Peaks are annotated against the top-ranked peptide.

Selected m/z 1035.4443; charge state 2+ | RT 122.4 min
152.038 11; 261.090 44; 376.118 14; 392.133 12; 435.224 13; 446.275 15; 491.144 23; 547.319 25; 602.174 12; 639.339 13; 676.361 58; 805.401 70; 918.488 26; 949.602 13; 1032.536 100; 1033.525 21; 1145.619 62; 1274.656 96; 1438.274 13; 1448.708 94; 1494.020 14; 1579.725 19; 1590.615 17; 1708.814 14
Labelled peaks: {"y4": 446.275, "y5": 547.319, "y6": 676.361, "y7": 805.401, "y8": 918.488, "y9": 1032.536, "y10": 1145.619, "y11": 1274.656, "y12": 1448.708, "y13": 1579.725, "y14": 1708.814, "b4": 491.144, "internal ME": 261.090, "internal DME": 376.118, "internal MEM": 392.133}
Possible identities: {"DDMEMC(+71.04)ELNLEETGLTR": "fairly confident"}
Precursor mass error: -0.5 ppm
Matched intensity: 84%
Bonds covered: 11 of 16
Organism: Mus musculus
Neutral mass: 2068.874 Da
Residues whose order the peaks leave open: D1-M3, G14-R17

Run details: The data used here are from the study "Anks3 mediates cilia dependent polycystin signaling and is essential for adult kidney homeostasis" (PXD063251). Sample organism: Mus musculus. Anti-Anks3 immunoprecipitation with Protein G magnetic beads; SDS-PAGE, 75 kDa band excised, in-gel reduction, alkylation and trypsin digestion; nanoACQUITY C18 nanoLC, Orbitrap HCD MS/MS, label-free quantitation, triplicate injections. Recorded for this sample: strain: Pkd1 flox/flox; Pax8rtTA; TetOCre; material: primary kidney cell culture; extract: anti-Anks3 immunoprecipitate, 75 kDa gel band. The proteins underwent trypsin digestion. Acquired on Q Exactive Plus.